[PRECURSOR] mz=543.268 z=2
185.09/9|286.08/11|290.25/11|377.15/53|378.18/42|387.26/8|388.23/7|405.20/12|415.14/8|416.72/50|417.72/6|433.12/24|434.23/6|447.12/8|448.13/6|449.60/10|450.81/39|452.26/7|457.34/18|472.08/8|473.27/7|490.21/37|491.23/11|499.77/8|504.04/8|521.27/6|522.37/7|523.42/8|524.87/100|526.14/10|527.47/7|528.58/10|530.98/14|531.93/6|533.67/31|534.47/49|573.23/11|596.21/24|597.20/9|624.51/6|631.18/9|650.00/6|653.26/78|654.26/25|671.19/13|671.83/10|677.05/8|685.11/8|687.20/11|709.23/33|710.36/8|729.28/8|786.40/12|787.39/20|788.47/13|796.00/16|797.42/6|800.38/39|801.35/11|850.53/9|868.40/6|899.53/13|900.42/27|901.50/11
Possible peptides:
1) GDLFYISDR, probability 0.99
Modifications: none; Bonds covered: 5 of 8; Residues the ladder does not order: G1-D2, S7-R9
Marked peaks:
286.08 → b_3
377.15 → y_3
405.20 → a_4
415.14 → b_4-H2O
433.12 → b_4
434.23 → b_4 13C
457.34 → y_7++
490.21 → y_4
491.23 → y_4 13C
534.47 → precursor-H2O++
596.21 → b_5
597.20 → b_5 13C
653.26 → y_5
654.26 → y_5 13C
709.23 → b_6
710.36 → b_6 13C
800.38 → y_6
801.35 → y_6 13C

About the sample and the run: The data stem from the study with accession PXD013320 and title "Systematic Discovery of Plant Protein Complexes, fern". Taxonomy: Ceratopteris richardii. Native protein complexes of fern (Ceratopteris richardii) frond extract were separated by size exclusion chromatography to profile co-fractionating proteins. Runs are consecutive fractions of a single separation, with no treatment comparison. Conditions of this sample: run type: fraction series; material: frond extract; extract: native extract, size exclusion chromatography. Proteolysis was carried out with trypsin. Acquisition was done on Orbitrap Fusion. The fragment scans are low resolution (about ±0.5 m/z).